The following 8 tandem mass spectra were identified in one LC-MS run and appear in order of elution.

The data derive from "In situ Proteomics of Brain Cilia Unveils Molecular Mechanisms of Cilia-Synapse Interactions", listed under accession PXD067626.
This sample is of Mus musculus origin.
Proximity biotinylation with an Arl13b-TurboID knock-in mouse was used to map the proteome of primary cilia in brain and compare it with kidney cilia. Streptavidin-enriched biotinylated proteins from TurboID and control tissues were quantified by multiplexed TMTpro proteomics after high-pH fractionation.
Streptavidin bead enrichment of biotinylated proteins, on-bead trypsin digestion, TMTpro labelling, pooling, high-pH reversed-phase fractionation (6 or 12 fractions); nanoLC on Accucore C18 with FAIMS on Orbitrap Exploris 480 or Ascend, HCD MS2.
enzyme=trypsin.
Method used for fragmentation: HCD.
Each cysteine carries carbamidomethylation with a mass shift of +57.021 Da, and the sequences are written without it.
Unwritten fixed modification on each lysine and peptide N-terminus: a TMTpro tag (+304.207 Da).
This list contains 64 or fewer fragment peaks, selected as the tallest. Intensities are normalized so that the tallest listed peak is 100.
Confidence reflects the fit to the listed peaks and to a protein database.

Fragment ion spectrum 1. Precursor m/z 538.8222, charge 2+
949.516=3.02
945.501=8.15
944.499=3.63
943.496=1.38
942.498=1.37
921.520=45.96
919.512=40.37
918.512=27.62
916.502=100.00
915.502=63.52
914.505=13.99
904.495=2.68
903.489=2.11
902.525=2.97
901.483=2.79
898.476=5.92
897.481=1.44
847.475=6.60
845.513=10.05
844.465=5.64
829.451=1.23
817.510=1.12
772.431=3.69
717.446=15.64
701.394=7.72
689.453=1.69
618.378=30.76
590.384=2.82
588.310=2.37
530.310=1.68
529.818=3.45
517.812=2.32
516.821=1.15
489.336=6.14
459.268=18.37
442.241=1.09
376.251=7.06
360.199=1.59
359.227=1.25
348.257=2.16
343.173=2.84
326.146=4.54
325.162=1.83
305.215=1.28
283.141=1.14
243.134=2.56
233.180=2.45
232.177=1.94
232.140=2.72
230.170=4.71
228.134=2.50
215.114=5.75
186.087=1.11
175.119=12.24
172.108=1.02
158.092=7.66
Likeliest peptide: ALEVQGR
How sure: almost certain
Modifications: only the fixed ones
Molecular formula: C40[13C]7H82N12[15N]2O14
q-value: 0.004
Peptide ends: one end was not made by the enzyme
Peaks accounted for: 158.092 [y1-NH3] | 175.119 [y1] | 215.114 [y2-NH3] | 232.140 [y2] | 305.215 [cleaved tag] | 343.173 [y3-NH3] | 348.257 [a1] | 360.199 [y3] | 376.251 [b1] | 442.241 [y4-NH3] | 459.268 [y4] | 489.336 [b2] | 529.818 [precursor-H2O²⁺] | 530.310 [precursor-NH3²⁺] | 588.310 [y5] | 590.384 [a3] | 618.378 [b3] | 689.453 [a4] | 701.394 [y6] | 717.446 [b4] | 817.510 [a5] | 845.513 [b5] | 902.525 [b6]

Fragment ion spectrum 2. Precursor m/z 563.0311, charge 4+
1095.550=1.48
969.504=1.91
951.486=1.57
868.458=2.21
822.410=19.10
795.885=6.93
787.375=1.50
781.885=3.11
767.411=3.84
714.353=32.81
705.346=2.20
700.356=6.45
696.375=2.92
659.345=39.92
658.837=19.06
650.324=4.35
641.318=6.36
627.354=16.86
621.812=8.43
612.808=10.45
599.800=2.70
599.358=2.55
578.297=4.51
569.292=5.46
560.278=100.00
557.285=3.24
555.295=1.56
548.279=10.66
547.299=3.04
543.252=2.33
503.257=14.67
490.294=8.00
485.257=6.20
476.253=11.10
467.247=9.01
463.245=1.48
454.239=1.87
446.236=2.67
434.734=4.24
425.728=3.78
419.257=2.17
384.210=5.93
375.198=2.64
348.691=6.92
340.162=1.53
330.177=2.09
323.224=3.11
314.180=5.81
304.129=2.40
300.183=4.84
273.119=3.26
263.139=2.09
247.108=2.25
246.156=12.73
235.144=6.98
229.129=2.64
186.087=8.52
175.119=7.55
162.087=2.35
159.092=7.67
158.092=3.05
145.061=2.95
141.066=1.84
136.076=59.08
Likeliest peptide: NAHS(-18.01)ATTWSGQYVGGAEAR
How sure: highly likely
Modifications: dehydration on S4
Molecular formula: C91[13C]7H146N28[15N]2O31
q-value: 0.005
Peaks accounted for: 136.076 [immonium Y] | 141.066 [internal-S(-18.01)A] | 145.061 [internal-SG] | 158.092 [y1-NH3] | 159.092 [immonium W] | 175.119 [y1] | 186.087 [internal-GQ] | 229.129 [y2-NH3] | 235.144 [internal-YV-CO] | 246.156 [y2] | 263.139 [internal-YV] | 273.119 [internal-SGQ] | 314.180 [b3²⁺] | 330.177 [y7²⁺] | 348.691 [b4²⁺] | 375.198 [y3] | 384.210 [b5²⁺] | 419.257 [b1] | 425.728 [b6-H2O²⁺] | 434.734 [b6²⁺] | 446.236 [y4] | 476.253 [b7-H2O²⁺] | 485.257 [b7²⁺] | 490.294 [b2] | 503.257 [y5] | 543.252 [y6-NH3] | 560.278 [y6] | 569.292 [b8-H2O²⁺] | 578.297 [b8²⁺] | 599.358 [a3] | 612.808 [b9-H2O²⁺] | 621.812 [b9²⁺] | 627.354 [b3] | 641.318 [b10-H2O²⁺] | 650.324 [b10²⁺] | 659.345 [y7] | 696.375 [b4] | 705.346 [b11-H2O²⁺] | 714.353 [b11²⁺] | 767.411 [b5] | 787.375 [b12-NH3²⁺] | 795.885 [b12²⁺] | 822.410 [y8] | 868.458 [b6] | 969.504 [b7]

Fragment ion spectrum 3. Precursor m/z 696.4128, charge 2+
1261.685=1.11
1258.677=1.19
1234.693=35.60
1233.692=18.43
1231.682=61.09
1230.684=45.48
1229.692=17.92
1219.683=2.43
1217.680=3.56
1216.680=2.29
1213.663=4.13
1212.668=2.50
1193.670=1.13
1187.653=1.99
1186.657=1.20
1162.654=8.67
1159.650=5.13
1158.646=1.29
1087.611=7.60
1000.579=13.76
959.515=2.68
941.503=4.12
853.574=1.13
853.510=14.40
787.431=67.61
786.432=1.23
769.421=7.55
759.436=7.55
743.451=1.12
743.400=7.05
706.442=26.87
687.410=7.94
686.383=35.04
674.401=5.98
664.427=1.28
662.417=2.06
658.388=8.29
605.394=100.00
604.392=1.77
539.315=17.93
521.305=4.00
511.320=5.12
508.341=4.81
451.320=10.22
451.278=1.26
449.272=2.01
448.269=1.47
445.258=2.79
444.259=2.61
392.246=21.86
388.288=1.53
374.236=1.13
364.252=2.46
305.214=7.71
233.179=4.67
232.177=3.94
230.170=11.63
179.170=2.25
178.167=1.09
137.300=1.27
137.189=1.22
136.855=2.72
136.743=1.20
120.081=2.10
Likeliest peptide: SFFTPGK
How sure: almost certain
Modifications: only the fixed ones
Molecular formula: C54[13C]14H104N10[15N]4O16
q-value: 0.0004
Peaks accounted for: 120.081 [immonium F] | 305.214 [cleaved tag] | 364.252 [a1] | 392.246 [b1] | 451.320 [y1] | 508.341 [y2] | 511.320 [a2] | 521.305 [b2-H2O] | 539.315 [b2] | 605.394 [y3] | 658.388 [a3] | 686.383 [b3] | 687.410 [precursor-H2O²⁺] | 706.442 [y4] | 759.436 [a4] | 769.421 [b4-H2O] | 787.431 [b4] | 853.510 [y5] | 941.503 [b6] | 1000.579 [y6]

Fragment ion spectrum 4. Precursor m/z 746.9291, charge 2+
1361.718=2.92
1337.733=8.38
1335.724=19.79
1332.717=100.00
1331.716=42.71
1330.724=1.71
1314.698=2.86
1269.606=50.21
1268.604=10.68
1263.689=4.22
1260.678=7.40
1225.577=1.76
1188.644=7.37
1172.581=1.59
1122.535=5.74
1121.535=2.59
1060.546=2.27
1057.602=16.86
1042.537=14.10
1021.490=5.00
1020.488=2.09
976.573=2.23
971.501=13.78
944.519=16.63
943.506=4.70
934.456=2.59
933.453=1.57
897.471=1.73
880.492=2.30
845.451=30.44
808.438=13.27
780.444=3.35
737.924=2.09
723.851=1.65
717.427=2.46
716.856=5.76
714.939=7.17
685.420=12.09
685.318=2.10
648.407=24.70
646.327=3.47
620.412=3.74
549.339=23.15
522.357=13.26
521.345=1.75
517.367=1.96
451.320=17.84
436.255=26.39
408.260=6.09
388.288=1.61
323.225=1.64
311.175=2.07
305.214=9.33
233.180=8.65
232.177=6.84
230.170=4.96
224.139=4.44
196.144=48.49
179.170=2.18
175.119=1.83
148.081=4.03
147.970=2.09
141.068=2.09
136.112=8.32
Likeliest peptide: MLVCYAK
How sure: almost certain
Modifications: only the fixed ones
Molecular formula: C55[13C]14H115N11[15N]4O16S2
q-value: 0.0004
Peptide ends: one end was not made by the enzyme
Peaks accounted for: 305.214 [cleaved tag] | 408.260 [a1] | 436.255 [b1] | 451.320 [y1] | 521.345 [a2] | 522.357 [y2] | 549.339 [b2] | 620.412 [a3] | 648.407 [b3] | 685.420 [y3] | 737.924 [precursor-H2O²⁺] | 780.444 [a4] | 808.438 [b4] | 845.451 [y4] | 943.506 [a5] | 944.519 [y5] | 971.501 [b5] | 1042.537 [b6] | 1057.602 [y6]

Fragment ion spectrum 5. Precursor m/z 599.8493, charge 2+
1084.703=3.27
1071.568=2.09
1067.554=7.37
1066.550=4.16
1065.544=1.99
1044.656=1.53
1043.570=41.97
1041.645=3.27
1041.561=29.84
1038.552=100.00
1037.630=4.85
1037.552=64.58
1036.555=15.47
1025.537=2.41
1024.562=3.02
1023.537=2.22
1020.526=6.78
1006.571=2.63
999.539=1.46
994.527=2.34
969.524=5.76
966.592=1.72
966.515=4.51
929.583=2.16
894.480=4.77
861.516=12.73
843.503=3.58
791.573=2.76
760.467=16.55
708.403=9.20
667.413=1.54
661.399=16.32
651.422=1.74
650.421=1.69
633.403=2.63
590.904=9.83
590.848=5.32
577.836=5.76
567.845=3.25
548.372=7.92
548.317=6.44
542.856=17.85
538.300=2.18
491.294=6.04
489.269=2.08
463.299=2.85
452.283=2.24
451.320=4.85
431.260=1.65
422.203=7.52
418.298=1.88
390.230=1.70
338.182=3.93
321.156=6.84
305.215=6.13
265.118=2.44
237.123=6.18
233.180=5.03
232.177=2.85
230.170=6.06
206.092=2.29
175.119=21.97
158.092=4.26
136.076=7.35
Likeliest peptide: WGLVTYR
How sure: almost certain
Modifications: only the fixed ones
Molecular formula: C51[13C]7H88N12[15N]2O13
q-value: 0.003
Peptide ends: one end was not made by the enzyme
Peaks accounted for: 136.076 [immonium Y] | 158.092 [y1-NH3] | 175.119 [y1] | 305.215 [cleaved tag] | 321.156 [y2-NH3] | 338.182 [y2] | 422.203 [y3-NH3] | 463.299 [a1] | 491.294 [b1] | 538.300 [y4] | 548.317 [b2] | 590.848 [precursor-H2O²⁺] | 633.403 [a3] | 661.399 [b3] | 708.403 [y6] | 760.467 [b4] | 843.503 [b5-H2O] | 861.516 [b5] | 1006.571 [b6-H2O]

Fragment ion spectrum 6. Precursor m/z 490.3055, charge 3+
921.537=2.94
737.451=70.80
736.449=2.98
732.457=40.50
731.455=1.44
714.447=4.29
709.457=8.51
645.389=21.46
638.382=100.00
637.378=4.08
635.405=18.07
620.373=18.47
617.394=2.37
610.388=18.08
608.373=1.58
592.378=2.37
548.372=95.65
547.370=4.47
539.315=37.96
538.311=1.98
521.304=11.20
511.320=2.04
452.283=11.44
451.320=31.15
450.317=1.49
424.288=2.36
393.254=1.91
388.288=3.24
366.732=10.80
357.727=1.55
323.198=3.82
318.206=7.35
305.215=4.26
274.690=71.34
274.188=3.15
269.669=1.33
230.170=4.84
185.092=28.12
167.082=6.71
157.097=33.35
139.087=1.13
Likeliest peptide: FSVVPSPK
How sure: almost certain
Modifications: only the fixed ones
Molecular formula: C57[13C]14H115N11[15N]4O17
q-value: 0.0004
Peptide ends: one end was not made by the enzyme
Peaks accounted for: 157.097 [internal-PS-CO] | 167.082 [internal-PS-H2O] | 185.092 [internal-PS] | 274.690 [y2²⁺] | 305.215 [cleaved tag] | 318.206 [y3²⁺] | 357.727 [y4-H2O²⁺] | 366.732 [y4²⁺] | 424.288 [a1] | 451.320 [y1] | 452.283 [b1] | 511.320 [a2] | 521.304 [b2-H2O] | 539.315 [b2] | 548.372 [y2] | 610.388 [a3] | 617.394 [y3-H2O] | 620.373 [b3-H2O] | 635.405 [y3] | 638.382 [b3] | 709.457 [a4] | 714.447 [y4-H2O] | 732.457 [y4] | 737.451 [b4] | 921.537 [b6]

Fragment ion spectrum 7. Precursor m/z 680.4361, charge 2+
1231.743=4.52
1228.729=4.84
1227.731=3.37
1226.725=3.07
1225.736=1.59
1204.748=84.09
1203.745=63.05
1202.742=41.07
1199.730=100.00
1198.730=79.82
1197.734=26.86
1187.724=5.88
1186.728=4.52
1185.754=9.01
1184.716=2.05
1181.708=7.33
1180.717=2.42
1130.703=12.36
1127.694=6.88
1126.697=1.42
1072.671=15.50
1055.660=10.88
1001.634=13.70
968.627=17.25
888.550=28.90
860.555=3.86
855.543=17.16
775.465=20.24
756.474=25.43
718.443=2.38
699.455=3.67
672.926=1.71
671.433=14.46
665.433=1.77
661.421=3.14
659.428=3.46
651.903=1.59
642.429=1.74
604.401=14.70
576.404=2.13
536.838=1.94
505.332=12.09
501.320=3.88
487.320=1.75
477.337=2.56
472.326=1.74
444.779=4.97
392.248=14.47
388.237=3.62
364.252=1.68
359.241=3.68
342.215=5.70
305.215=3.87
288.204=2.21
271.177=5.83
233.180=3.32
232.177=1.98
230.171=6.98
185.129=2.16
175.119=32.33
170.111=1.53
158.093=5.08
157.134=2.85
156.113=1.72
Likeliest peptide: SLVGGGLIALR
How sure: almost certain
Modifications: only the fixed ones
Molecular formula: C55[13C]7H111N15[15N]2O16
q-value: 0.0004
Peptide ends: one end was not made by the enzyme
Peaks accounted for: 158.093 [y1-NH3] | 175.119 [y1] | 271.177 [y2-NH3] | 288.204 [y2] | 305.215 [cleaved tag] | 342.215 [y3-NH3] | 359.241 [y3] | 364.252 [a1] | 392.248 [b1] | 472.326 [y4] | 477.337 [a2] | 487.320 [b2-H2O] | 505.332 [b2] | 576.404 [a3] | 604.401 [b3] | 642.429 [y6] | 661.421 [b4] | 671.433 [precursor-H2O²⁺] | 699.455 [y7] | 718.443 [b5] | 756.474 [y8] | 775.465 [b6] | 855.543 [y9] | 860.555 [a7] | 888.550 [b7] | 968.627 [y10] | 1001.634 [b8] | 1072.671 [b9] | 1185.754 [b10]

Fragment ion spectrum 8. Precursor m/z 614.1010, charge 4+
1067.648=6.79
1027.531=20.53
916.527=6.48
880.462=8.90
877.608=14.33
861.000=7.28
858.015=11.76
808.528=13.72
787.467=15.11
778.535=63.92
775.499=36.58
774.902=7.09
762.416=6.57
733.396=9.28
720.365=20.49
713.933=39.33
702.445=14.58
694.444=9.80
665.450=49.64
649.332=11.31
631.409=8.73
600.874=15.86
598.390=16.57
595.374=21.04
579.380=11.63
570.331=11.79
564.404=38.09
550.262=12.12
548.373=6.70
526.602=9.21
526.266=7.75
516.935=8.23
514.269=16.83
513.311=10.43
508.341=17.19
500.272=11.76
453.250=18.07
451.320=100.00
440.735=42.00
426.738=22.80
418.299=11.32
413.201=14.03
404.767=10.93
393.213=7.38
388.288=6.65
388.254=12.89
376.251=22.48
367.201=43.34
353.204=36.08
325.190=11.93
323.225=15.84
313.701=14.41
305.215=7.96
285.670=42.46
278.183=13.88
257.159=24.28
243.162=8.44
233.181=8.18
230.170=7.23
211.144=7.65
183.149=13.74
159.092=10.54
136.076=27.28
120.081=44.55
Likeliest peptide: AHGYFFPISDHVLTLK
How sure: almost certain
Modifications: only the fixed ones
Molecular formula: C105[13C]14H179N23[15N]4O28
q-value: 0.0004
Peptide ends: one end was not made by the enzyme
Peaks accounted for: 120.081 [immonium F] | 136.076 [immonium Y] | 183.149 [internal-PI-CO] | 211.144 [internal-PI] | 257.159 [b2²⁺] | 285.670 [b3²⁺] | 305.215 [cleaved tag] | 367.201 [b4²⁺] | 376.251 [b1] | 413.201 [internal-PISD] | 440.735 [b5²⁺] | 451.320 [y1] | 513.311 [b2] | 514.269 [b6²⁺] | 526.266 [b11³⁺] | 526.602 [b11³⁺ isotope] | 550.262 [internal-PISDH] | 564.404 [y2] | 570.331 [b3] | 649.332 [internal-PISDHV] | 665.450 [y3] | 713.933 [y10²⁺] | 720.365 [b10²⁺] | 733.396 [b4] | 778.535 [y4] | 787.467 [y11²⁺] | 861.000 [y12²⁺] | 877.608 [y5] | 880.462 [b5] | 1027.531 [b6]